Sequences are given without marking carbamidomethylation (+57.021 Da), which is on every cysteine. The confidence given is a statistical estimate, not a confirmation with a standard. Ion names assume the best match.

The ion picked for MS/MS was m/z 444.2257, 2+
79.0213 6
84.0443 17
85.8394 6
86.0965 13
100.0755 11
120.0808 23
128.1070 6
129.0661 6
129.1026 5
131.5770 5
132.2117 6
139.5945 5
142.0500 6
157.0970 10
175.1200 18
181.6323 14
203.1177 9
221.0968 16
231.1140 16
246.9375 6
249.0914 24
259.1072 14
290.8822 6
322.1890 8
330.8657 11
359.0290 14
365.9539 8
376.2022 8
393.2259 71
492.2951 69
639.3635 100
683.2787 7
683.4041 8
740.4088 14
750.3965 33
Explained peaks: 175.1200: y1+, 322.1890: y2+, 393.2259: y3+, 492.2951: y4+, 639.3635: y5+, 740.4088: y6+, 249.0914: b2+, 376.2022: y3-NH3+, 221.0968: a2+, 120.0808: imm. F
Matches:
1) M[Oxidation]TFVAFR, probability 0.99
Formula: C41H62N10O10S; Share of listed intensity explained: 58%; Backbone bonds with an ion: 6 of 6; Species: Treponema denticola; Order not fixed by the main ion series: none

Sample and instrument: For digestion, trypsin was used. MS instrument: LTQ Orbitrap. Where isotope peaks gave a fragment's charge, it was converted to its singly charged m/z.